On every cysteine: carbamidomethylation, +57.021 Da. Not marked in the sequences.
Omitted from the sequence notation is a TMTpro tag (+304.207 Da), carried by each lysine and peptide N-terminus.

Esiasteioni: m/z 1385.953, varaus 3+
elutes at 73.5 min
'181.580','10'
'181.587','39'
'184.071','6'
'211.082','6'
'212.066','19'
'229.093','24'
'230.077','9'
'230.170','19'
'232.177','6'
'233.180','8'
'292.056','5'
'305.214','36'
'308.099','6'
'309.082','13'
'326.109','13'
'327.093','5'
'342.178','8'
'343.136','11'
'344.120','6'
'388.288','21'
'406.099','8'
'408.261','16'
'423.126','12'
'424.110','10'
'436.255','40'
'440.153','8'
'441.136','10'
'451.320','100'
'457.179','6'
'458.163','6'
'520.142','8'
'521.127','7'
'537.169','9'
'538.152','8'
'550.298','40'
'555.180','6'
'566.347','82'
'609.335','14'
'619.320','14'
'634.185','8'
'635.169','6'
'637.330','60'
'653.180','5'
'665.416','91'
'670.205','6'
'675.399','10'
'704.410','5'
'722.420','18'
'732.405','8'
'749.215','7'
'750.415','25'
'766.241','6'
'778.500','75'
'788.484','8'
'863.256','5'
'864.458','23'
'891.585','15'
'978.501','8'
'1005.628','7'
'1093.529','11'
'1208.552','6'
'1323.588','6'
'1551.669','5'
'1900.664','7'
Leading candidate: MNSINNDDDNNNNDDNNNNDNNNNNNIIVDK (almost certain)
Mods: only the fixed ones; Formula: C149[13C]14H257N51[15N]4O70S; Theoretical neutral mass: 4154.8313 Da; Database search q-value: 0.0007; Taxon: Plasmodium falciparum
Ions assigned: 451.320 [y1], 566.347 [y2], 665.416 [y3], 778.500 [y4], 891.585 [y5], 1005.628 [y6], 436.255 [b1], 550.298 [b2], 637.330 [b3], 750.415 [b4], 864.458 [b5], 978.501 [b6], 1093.529 [b7], 1208.552 [b8], 1323.588 [b9], 1551.669 [b11], 619.320 [b3-H2O], 732.405 [b4-H2O], 408.261 [a1], 609.335 [a3], 722.420 [a4], 229.093 [int NN], 230.077 [int ND], 342.178 [int INN], 343.136 [int NNN], 344.120 [int NND], 457.179 [int NNNN], 458.163 [int DNNN], 305.214 [tag ion]

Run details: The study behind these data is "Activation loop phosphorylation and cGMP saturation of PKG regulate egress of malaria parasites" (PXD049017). This one is from Plasmodium falciparum 3D7. Sample details: strain: 3D7; material: schizonts; treatment: compound 2 for 2 h then washout for 15 min; extract: phosphopeptides (SMOAC TiO2 and Fe-NTA), high pH reversed-phase fraction; tmt mix: PKG-GFP control, pkg T695A and pkg T695E lines (rapamycin treated), 3 biological x 2 technical replicates; fraction: 4. Digestion protease: trypsin. The instrument was Orbitrap Eclipse, and the fragmentation method was HCD.